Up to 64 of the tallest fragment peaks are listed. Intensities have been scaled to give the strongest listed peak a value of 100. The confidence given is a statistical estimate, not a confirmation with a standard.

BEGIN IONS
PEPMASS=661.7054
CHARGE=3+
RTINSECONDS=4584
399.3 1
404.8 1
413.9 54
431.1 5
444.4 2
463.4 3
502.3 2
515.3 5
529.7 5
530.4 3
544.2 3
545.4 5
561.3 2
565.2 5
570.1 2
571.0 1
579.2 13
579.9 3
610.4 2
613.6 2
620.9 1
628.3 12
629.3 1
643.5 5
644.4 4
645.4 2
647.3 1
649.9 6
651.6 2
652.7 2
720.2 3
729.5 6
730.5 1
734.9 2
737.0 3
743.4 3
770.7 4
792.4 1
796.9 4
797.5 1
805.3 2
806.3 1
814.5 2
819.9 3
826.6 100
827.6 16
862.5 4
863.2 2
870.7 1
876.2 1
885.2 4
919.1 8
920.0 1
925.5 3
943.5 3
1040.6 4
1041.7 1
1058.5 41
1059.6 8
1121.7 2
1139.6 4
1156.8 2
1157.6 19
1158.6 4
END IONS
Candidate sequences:
- ITTAQIDAEDVPALTALIK	near certain, 99%
Modified residues: none; Formula: C88H151N21O30; Calculated monoisotopic mass: 1982.0936 Da; Mass error: +0.4 ppm; Matched intensity: 73%; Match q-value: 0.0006; Source protein: Saccharopine dehydrogenase (NAD+, L-lysine forming) (SAMN02745229_00758, A0A1M5UVC7); Protein positions: 55-73; Neutral mass: 1982.094 Da
Ion assignments: y4 444.4 | y5 545.4 | y7 729.5 | y8 826.6 | y8++ 413.9 | y17++ 885.2 | b5 515.3 | b7 743.4 | b8 814.5 | b9 943.5 | b10 1058.5 | b11 1157.6 | b11++ 579.2 | b17++ 862.5 | b18++ 919.1 | b11-H2O 1139.6 | b16-H2O++ 796.9 | y7 13C 730.5 | y8 13C 827.6 | b10 13C 1059.6 | b11 13C 1158.6

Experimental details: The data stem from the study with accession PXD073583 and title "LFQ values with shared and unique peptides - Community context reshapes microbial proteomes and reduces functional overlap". The sample: medium: YCFA medium. Proteins were digested with trypsin. Fragmentation method: CID. Fragment m/z values are accurate only to about 0.5.